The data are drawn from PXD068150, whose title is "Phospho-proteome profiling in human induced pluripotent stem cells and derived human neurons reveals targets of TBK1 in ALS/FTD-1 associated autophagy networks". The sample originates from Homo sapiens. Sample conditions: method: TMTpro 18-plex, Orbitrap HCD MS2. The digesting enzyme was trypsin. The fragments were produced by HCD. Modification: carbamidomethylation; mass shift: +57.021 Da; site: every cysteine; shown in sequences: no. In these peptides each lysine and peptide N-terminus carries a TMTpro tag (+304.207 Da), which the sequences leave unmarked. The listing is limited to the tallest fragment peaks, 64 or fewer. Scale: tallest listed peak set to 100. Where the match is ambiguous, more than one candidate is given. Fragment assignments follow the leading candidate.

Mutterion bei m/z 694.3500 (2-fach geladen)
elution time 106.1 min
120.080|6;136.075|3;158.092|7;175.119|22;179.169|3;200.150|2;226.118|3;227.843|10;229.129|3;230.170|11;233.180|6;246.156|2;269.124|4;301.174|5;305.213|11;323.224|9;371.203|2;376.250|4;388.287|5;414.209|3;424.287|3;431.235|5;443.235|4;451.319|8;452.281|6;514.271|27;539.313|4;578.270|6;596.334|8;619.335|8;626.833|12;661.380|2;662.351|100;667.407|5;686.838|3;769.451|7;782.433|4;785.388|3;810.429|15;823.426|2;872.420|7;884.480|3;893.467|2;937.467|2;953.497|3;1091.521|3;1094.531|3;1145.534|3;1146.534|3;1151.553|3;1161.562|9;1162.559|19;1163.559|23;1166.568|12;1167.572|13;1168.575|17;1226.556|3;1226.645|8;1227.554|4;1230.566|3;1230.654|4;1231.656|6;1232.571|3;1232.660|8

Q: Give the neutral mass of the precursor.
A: Computed: 1386.685 Da. Method: (m/z − 1.00728) × 2.

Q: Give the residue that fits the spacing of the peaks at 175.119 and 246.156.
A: Between the peaks lies a gap of 71.037, matching alanine (A), for which the residue mass is 71.037.

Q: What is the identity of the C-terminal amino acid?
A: Arginine [R].

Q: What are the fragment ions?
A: 175.119: y1; 246.156: y2; 431.235: y4; 578.270: y5; 452.281: b1; 539.313: b2; 596.334: b3; 810.429: b5; 158.092: y1-NH3; 229.129: y2-NH3; 414.209: y4-NH3; 514.271: y5-CH4SO; 785.388: y8-CH4SO; 872.420: y9-CH4SO; 893.467: b6-CH4SO; 424.287: a1; 782.433: a5; 662.351: prec-CH4SO++; 120.080: Imm-F; 305.213: cleaved tag

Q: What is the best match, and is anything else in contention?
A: FSGVDM[+15.9949]NAAR
How sure: 0.99